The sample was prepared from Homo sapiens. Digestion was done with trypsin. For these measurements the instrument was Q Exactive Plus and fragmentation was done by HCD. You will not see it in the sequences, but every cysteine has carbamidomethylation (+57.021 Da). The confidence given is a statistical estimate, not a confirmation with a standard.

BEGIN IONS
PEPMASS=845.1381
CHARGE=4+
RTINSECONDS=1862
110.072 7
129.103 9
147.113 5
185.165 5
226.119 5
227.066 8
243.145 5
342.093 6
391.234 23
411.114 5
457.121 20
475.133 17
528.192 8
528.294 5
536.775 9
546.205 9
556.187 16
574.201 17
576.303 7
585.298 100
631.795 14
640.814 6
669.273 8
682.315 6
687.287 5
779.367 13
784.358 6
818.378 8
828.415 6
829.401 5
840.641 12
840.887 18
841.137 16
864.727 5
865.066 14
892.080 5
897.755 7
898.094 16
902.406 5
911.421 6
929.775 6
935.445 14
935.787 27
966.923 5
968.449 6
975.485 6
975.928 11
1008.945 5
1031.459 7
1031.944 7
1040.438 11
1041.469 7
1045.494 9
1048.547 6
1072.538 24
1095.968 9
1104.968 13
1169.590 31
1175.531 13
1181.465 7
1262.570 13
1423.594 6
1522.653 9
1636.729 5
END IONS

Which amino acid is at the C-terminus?
K (lysine).

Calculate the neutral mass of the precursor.
Using (m/z − 1.00728) × 4, the mass is 3376.523 Da.

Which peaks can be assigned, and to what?
147.11 [y1], 391.23 [y3], 528.29 [y4], 828.42 [y6], 975.49 [y7], 1072.54 [y8], 536.78 [y8^2+], 1169.59 [y9], 585.30 [y9^2+], 1008.95 [y16^2+], 1175.53 [y19^2+], 864.73 [y21^3+], 897.76 [y22^3+], 935.45 [y23^3+], 475.13 [b4], 574.20 [b5], 687.29 [b6], 631.80 [b11^2+], 911.42 [b16^2+], 975.93 [b17^2+], 1040.44 [b18^2+], 1104.97 [b19^2+], 129.10 [y1-H2O], 640.81 [y10-H2O^2+], 227.07 [b2-H2O], 342.09 [b3-H2O], 457.12 [b4-H2O], 556.19 [b5-H2O], 669.27 [b6-H2O], 902.41 [b16-H2O^2+], 966.92 [b17-H2O^2+], 1031.46 [b18-H2O^2+], 1031.94 [b18-NH3^2+], 1095.97 [b19-H2O^2+], 546.21 [a5], 840.64 [precursor-H2O^4+], 840.89 [precursor-NH3^4+], 243.15 [int(NK)], 779.37 [int(PPFYHH)], 110.07 [Imm-H], 841.14 [precursor-NH3^4+ iso1], 865.07 [y21^3+ iso1], 898.09 [y22^3+ iso1], 935.79 [y23^3+ iso1]

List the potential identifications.
EDDDVIVNKPHVSDEEEEEPPFYHHPFK 99%

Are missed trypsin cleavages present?
No, none.